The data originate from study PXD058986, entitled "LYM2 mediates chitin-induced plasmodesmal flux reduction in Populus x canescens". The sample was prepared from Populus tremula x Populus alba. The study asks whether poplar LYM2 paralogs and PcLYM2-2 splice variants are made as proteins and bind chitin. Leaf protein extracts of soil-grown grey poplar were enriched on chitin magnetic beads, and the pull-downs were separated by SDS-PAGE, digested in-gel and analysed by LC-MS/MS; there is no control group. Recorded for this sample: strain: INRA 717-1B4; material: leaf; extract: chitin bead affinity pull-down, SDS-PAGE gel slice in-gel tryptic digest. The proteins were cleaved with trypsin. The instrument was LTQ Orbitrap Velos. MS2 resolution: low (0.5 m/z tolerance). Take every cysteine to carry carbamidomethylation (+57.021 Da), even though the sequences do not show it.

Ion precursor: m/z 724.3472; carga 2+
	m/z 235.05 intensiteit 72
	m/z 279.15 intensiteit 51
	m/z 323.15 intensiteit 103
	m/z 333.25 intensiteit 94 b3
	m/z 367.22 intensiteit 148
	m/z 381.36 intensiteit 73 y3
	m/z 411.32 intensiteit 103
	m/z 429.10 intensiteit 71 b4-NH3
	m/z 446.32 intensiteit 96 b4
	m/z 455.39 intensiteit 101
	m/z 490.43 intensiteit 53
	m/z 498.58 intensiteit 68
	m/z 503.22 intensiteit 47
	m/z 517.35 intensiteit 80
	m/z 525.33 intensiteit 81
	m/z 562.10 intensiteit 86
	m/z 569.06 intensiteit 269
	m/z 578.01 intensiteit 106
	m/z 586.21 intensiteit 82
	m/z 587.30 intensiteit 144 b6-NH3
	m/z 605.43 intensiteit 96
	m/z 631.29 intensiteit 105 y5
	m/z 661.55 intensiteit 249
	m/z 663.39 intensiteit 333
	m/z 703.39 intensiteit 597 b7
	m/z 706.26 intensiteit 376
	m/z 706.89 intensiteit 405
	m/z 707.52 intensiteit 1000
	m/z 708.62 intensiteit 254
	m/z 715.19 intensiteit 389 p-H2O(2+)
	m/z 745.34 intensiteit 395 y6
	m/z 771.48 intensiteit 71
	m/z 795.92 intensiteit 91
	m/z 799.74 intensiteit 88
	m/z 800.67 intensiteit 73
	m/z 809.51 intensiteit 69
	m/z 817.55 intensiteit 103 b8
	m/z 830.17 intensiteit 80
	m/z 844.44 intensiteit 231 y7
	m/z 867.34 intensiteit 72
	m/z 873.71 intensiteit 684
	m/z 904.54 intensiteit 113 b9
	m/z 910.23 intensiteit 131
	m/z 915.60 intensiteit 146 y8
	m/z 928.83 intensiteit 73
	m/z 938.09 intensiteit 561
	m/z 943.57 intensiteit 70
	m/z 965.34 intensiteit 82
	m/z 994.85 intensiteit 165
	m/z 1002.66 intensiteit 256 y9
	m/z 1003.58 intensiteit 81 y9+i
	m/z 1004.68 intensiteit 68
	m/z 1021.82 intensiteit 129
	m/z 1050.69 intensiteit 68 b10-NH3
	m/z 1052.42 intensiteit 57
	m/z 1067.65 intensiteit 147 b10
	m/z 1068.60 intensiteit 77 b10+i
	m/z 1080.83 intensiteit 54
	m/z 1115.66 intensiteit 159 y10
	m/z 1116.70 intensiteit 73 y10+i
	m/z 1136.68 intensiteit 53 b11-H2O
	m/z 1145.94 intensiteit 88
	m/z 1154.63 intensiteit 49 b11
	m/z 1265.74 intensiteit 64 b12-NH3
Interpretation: NAFLSAVNSYSQF
Certainty: 99%
Modifications: none
Share of listed intensity explained: 34%
Bond coverage: 9 of 12
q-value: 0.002
Residues the ladder does not order: N1-F3, Q12-F13